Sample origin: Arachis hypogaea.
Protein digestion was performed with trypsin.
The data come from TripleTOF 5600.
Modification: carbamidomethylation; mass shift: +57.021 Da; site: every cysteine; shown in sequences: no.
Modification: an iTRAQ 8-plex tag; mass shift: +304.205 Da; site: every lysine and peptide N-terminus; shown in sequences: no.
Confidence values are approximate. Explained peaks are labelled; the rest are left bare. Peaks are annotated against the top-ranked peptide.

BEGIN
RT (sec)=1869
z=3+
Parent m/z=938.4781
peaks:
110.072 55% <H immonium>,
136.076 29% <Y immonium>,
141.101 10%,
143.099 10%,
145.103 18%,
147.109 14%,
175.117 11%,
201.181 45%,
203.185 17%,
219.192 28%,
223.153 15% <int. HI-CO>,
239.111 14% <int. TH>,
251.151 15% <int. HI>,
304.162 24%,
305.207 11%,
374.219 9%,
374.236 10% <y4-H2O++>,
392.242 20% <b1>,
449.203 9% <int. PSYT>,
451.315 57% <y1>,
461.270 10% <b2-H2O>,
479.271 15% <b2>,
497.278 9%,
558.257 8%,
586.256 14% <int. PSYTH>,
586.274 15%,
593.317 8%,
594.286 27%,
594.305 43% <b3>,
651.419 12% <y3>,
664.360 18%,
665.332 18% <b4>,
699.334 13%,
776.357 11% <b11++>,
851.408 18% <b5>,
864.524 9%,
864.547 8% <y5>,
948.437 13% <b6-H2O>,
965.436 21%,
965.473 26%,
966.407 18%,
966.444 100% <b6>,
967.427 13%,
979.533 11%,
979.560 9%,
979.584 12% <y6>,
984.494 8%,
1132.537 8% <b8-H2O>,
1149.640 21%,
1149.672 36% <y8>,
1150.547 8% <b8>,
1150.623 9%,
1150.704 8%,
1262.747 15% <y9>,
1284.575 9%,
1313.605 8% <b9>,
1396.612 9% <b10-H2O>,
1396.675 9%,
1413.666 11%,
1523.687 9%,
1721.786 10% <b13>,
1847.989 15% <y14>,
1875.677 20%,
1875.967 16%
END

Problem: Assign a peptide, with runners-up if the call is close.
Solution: SSN[Deamidated]AWDPSYTHIGIDVNSIK [good]

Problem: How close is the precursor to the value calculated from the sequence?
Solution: Error -13.1 ppm vs. calculated m/z 938.4904.